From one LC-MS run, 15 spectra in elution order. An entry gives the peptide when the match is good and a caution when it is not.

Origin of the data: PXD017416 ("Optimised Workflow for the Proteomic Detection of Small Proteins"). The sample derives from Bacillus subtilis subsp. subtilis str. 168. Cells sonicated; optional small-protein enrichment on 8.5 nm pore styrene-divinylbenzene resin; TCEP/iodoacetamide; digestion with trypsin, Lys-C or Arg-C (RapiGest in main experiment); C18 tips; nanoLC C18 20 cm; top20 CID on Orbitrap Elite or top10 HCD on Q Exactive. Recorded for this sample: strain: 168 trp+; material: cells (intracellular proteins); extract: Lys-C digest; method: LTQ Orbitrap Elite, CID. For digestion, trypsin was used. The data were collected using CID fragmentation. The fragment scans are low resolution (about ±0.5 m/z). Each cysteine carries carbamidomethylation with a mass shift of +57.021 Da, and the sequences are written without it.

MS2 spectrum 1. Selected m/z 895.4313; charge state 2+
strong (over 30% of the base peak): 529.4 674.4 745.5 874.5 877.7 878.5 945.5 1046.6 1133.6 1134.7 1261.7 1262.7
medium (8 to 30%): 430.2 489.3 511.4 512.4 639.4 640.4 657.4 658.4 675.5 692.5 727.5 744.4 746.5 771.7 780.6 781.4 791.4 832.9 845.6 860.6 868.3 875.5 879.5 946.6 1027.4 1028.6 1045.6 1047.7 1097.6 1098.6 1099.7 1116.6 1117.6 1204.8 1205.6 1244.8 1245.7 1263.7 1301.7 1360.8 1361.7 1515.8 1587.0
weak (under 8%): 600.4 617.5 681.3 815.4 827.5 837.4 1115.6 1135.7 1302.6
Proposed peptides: none found

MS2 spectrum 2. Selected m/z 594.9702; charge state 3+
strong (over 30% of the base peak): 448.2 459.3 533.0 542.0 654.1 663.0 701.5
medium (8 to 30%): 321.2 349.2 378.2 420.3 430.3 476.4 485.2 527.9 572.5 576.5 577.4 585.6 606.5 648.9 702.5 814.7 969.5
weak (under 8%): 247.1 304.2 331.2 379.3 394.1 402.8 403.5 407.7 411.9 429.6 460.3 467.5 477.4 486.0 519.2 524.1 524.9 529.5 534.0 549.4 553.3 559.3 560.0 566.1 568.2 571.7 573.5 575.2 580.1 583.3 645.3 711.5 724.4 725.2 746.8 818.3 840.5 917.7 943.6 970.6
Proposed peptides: no reliable match

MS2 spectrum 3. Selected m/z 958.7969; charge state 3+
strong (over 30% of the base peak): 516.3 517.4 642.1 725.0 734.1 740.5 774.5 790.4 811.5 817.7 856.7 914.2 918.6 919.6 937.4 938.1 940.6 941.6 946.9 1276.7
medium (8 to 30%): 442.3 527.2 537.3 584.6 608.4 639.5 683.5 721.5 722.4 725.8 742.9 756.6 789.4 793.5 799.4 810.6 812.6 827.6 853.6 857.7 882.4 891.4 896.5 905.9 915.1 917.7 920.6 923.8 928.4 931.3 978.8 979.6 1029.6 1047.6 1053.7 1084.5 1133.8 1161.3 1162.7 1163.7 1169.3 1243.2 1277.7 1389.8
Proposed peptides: {"RIETGM(+15.99)IHVNDTTINDEPNVAFGGEK via the M+1 peak": "moderate, 75%", "RIETGM(+15.99)IHVN(+0.98)DTTINDEPNVAFGGEK": "very weak, 5%", "RIETGM(+15.99)IHVNDTTIN(+0.98)DEPNVAFGGEK": "very weak, 5%"}
Assignments (top candidate): 537.3: y5+; 584.6: b10++; 608.4: y6+; 642.1: b11++; 734.1: b13-H2O++; 742.9: b13++; 799.4: b14++ or b7-H2O+; 817.7: b7+; 856.7: b15++; 914.2: b16++; 918.6: y9+; 919.6: y9+ 13C; 978.8: b17++; 1047.6: y10+; 1053.7: b9+; 1084.5: b19++; 1133.8: b20++; 1162.7: y11+; 1163.7: y11+ 13C; 1169.3: b21++; 1276.7: y12+; 1277.7: y12+ 13C; 1389.8: y13+

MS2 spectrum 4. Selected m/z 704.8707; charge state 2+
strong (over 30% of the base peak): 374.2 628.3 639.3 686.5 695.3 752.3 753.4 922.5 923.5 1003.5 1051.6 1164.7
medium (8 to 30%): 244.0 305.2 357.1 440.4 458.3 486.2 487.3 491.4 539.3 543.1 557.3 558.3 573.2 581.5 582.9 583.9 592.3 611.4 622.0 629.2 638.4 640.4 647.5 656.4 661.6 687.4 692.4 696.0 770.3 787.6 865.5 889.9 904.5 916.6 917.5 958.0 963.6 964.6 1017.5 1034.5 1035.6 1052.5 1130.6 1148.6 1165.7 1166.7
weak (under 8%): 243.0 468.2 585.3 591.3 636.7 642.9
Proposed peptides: {"ELYSQ(+0.98)TQAILNK": "strong, 95%"}
Assignments: 374.2: y3+; 487.3: y4+; 558.3: y5+; 686.5: y6+; 687.4: y6+ 13C; 696.0: p-H2O++; 787.6: y7+; 904.5: b8-H2O+; 916.6: y8+; 922.5: b8+; 923.5: b8+ 13C; 1003.5: y9+; 1017.5: b9-H2O+; 1035.6: b9+; 1130.6: b10-H2O+; 1148.6: b10+

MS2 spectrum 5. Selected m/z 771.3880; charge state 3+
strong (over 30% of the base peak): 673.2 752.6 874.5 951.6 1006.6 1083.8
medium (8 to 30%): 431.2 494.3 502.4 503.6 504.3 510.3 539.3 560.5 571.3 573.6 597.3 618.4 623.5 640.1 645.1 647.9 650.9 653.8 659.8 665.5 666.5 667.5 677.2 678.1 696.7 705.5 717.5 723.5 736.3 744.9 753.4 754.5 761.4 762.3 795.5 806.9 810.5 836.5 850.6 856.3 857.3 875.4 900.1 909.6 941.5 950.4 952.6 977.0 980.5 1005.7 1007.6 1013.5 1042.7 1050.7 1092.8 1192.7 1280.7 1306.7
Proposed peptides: {"LIGHSEQELLDAPVSYEAGRQ": "very strong, 99%"}
Assignments: 431.2: y4+; 539.3: y10++; 560.5: y5+; 618.4: b11++; 705.5: y6-H2O+; 723.5: y6+; 795.5: b15++; 810.5: y7+; 909.6: y8+; 941.5: b17++; 1005.7: b19++; 1006.6: y9+; 1083.8: b20++; 1192.7: y11+; 1306.7: b12+

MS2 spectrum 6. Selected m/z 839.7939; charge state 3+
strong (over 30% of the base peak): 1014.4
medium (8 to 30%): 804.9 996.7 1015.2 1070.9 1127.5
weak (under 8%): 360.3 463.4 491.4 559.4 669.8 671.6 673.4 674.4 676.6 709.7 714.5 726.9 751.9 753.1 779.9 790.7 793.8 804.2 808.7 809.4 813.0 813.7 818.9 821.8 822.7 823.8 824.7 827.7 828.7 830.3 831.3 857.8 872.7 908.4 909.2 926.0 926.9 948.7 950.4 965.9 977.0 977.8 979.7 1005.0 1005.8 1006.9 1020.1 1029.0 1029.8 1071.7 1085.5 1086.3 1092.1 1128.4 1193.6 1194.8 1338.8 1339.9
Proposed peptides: {"YTLLPN(+0.98)TAGASTAEEAVRIARLAK": "weak, 40%", "YTLLPNTAGASTAEEAVRIAR(+0.98)LAK": "very weak, 30%", "YTLLPNTAGASTAEEAVR(+0.98)IARLAK": "very weak, 10%"}
Assignments (top candidate): 360.3: b3-H2O+; 671.6: y6+; 793.8: y15++; 804.9: b7+; 827.7: y7+; 828.7: y7+ 13C; 908.4: y18++; 1014.4: y20++; 1070.9: y21++; 1127.5: y22++

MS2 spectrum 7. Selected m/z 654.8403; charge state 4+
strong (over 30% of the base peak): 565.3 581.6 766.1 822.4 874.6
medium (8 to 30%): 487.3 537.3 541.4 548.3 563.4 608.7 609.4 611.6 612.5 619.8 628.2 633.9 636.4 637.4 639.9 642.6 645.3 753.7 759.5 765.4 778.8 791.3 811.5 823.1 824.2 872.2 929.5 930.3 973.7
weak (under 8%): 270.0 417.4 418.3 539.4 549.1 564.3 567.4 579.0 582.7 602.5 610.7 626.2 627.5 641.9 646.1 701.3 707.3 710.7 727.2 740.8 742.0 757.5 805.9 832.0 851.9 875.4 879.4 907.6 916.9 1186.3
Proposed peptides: {"LRPFLLR(+0.98)DGGDCELVDVDEGIVK": "weak, 55%", "LR(+0.98)PFLLRDGGDCELVDVDEGIVK": "very weak, 15%"}
Assignments (top candidate): 270.0: b2+; 487.3: y9++; 581.6: b15+++; 608.7: y11++; 612.5: b11-H2O++; 627.5: b5+; 701.3: b12++; 753.7: b20+++; 759.5: y7+; 766.1: b13++; 791.3: b21+++; 822.4: b14++; 824.2: b22+++; 872.2: b15++; 874.6: y8+; 875.4: y8+ 13C; 929.5: b16++; 973.7: y9+; 1186.3: b21++

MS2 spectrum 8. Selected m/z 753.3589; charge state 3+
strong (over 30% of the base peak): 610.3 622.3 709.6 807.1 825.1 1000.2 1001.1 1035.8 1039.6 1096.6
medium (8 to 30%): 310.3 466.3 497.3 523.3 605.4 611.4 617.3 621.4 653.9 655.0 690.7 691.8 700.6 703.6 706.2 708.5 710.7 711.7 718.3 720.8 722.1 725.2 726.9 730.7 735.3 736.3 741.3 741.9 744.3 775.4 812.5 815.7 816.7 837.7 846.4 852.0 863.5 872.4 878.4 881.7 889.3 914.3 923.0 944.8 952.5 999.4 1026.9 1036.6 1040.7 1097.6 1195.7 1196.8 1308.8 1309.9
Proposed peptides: {"STAGDNRLGGDDFDQVIIDHL": "very strong, 99%"}
Assignments: 497.3: y4+; 610.3: y5+; 611.4: y5+ 13C; 653.9: b13++; 709.6: y6+; 710.7: y6+ 13C; 711.7: b14++; 775.4: b15++; 825.1: b16++; 837.7: y7+; 872.4: b9+; 881.7: b17++; 914.3: y16++; 952.5: y8+; 1000.2: y18++; 1035.8: y19++

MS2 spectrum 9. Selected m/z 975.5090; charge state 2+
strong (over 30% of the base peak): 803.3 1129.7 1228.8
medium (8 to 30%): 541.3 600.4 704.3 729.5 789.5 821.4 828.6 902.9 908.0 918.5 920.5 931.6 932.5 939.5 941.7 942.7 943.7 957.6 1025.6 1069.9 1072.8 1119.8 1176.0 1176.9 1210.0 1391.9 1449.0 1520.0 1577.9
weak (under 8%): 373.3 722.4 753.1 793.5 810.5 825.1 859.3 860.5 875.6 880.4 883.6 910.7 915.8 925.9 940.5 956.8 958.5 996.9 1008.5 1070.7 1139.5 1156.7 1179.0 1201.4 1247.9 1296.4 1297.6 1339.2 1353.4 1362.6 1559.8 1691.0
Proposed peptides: {"SLTEAGYVGEDVENILLK": "very strong, 99%"}
Assignments: 373.3: y3+; 541.3: b6-H2O+; 600.4: y5+; 722.4: b7+; 729.5: y6+; 793.5: a8+; 810.5: y7-H2O+; 821.4: b8+; 825.1: y15++; 828.6: y7+; 860.5: b9-H2O+; 875.6: y16++; 943.7: y8+; 1072.8: y9+; 1129.7: y10+; 1228.8: y11+; 1391.9: y12+; 1449.0: y13+; 1520.0: y14+; 1559.8: b15-H2O+; 1577.9: b15+; 1691.0: b16+

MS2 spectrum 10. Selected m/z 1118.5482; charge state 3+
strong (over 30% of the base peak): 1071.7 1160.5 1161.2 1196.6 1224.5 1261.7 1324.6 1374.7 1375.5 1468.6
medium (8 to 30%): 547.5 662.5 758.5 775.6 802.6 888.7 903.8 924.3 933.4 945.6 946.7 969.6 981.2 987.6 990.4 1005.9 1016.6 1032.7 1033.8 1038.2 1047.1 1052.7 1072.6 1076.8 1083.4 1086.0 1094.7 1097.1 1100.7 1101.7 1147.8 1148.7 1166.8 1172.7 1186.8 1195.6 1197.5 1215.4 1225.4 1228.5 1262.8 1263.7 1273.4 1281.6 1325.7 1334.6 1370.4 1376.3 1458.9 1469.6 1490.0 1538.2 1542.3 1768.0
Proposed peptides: {"LSAFWTSLGAPN(+0.98)RLADYDINDEQLDTIADK": "strong, 90%"}
Assignments: 547.5: y5+; 662.5: y6+; 758.5: b14++ or y7-NH3+; 775.6: y7+; 903.8: y8+; 933.4: b17++; 945.6: b9-H2O+; 990.4: b18++; 1016.6: b10-H2O+; 1032.7: y9+; 1033.8: y9+ 13C; 1038.2: b19-H2O++; 1047.1: b19++; 1147.8: y10+; 1148.7: y10+ 13C; 1160.5: y20++; 1196.6: y21++; 1224.5: y22++; 1261.7: y11+; 1262.8: y11+ 13C; 1324.6: y24++; 1374.7: y12+; 1375.5: y25++; 1468.6: y26++; 1490.0: y13+; 1768.0: y15+

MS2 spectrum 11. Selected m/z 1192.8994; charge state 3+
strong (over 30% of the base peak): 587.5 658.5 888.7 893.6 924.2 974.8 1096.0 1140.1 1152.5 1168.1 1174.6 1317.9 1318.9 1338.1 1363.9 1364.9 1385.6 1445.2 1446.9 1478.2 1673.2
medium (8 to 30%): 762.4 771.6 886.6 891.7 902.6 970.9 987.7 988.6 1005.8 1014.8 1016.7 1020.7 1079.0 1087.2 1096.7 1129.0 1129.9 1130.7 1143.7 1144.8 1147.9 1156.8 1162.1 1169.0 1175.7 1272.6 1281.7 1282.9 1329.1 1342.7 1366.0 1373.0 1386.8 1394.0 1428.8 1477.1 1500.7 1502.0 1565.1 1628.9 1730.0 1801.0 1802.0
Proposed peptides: {"MSDLLQDVNQQLDQTAN(+0.98)TLESTDQDIANQIRG via the M+1 peak": "strong, 85%"}
Assignments: 587.5: y5+; 658.5: y6+; 771.6: y7+; 886.6: y8+; 888.7: y16++; 902.6: b8+; 924.2: y17++; 974.8: y18++; 988.6: a9+; 1014.8: y9+; 1016.7: b9+; 1087.2: y20-H2O++; 1096.0: y20++; 1143.7: y21-H2O++; 1144.8: b10+; 1152.5: y21++; 1281.7: b23++; 1317.9: y12+; 1318.9: y12+ 13C; 1338.1: y24++; 1428.8: y13-H2O+; 1446.9: y13+; 1628.9: b14+; 1673.2: b30++; 1730.0: b15+; 1801.0: b16+; 1802.0: b16+ 13C

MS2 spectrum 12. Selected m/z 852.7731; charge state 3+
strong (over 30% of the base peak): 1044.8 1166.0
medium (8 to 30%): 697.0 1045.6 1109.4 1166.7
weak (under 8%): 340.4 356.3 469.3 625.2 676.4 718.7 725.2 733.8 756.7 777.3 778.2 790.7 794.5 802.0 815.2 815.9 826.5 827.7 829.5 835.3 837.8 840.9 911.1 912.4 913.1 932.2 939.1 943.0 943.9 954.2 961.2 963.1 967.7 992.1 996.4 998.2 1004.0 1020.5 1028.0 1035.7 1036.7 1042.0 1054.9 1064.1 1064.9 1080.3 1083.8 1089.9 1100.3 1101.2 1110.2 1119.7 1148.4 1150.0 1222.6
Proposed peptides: {"IIIEPGITLNEMASDIYNHIDGK": "strong, 90%"}
Assignments: 469.3: b4+; 697.0: y19+++; 911.1: y16++; 967.7: y17++; 996.4: y18++; 1035.7: y19-H2O++; 1044.8: y19++; 1109.4: y20++; 1166.0: y21++

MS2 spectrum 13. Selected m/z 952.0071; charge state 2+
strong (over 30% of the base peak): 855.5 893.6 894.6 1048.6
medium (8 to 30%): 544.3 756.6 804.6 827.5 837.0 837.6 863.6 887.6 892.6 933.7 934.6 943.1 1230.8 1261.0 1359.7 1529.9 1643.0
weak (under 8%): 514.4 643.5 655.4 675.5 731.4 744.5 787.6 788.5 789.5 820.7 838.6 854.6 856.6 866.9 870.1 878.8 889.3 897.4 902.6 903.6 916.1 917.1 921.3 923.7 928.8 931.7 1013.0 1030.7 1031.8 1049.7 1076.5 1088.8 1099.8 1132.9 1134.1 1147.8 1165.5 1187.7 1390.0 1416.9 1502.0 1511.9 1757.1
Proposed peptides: {"ELRDQ(+0.98)LVPFMEGLLNK": "very strong, 98%"}
Assignments: 514.4: b4+; 544.3: y5+; 643.5: b5+; 756.6: b6+; 787.6: y7-NH3+; 804.6: y7+; 827.5: a7+; 837.6: b7-H2O+; 855.5: b7+; 856.6: b7+ 13C; 887.6: y15++; 933.7: y8-H2O+; 943.1: p-H2O++; 1030.7: y9-H2O+; 1031.8: y9-NH3+; 1048.6: y9+; 1049.7: y9+ 13C; 1099.8: b9+; 1147.8: y10+; 1230.8: b10+; 1261.0: y11+; 1359.7: b11+; 1390.0: y12+; 1416.9: b12+; 1502.0: a13+; 1511.9: b13-H2O+; 1529.9: b13+; 1643.0: b14+

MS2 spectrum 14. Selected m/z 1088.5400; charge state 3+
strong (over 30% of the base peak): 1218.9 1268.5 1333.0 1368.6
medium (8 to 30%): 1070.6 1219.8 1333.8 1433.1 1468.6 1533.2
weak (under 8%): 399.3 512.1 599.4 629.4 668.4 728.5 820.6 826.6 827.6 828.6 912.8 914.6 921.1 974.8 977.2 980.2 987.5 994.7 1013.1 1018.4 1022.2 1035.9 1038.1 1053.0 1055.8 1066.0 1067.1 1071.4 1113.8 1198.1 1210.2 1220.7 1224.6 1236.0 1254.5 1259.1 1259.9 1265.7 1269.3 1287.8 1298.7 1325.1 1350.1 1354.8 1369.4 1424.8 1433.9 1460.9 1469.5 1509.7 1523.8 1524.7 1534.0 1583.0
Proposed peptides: {"VVEAEAEVPLAMAEALREGN(+0.98)IGVMDYMNIK": "weak, 55%", "VVEAEAEVPLAMAEALREGNIGVMDYMN(+0.98)IK": "very weak, 5%"}
Assignments (top candidate): 599.4: b6+; 668.4: y5+; 728.5: b7+; 827.6: b8+; 828.6: b8+ 13C; 914.6: y7+; 974.8: b19-H2O++; 1070.6: y9+; 1218.9: y22++; 1268.5: y23++; 1333.0: y24++; 1368.6: y25++; 1433.1: y26++; 1468.6: y27++; 1533.2: y28++

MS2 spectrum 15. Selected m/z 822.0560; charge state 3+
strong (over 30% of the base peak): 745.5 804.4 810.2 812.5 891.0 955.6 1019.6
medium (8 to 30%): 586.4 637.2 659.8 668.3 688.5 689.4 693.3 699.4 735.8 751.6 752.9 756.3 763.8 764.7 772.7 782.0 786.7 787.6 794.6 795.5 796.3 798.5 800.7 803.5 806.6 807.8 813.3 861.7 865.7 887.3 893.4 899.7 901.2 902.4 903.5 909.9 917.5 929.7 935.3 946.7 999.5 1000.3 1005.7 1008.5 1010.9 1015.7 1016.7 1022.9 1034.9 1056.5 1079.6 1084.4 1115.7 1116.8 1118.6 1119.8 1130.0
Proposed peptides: {"MSDLLQDVNQQLDQTANTLEST": "strong, 85%"}
Assignments: 637.2: b11++; 688.5: b6+; 803.5: b7+; 865.7: b15++; 901.2: b16++; 902.4: b8+; 903.5: b8+ 13C; 1016.7: b9+; 1079.6: y10+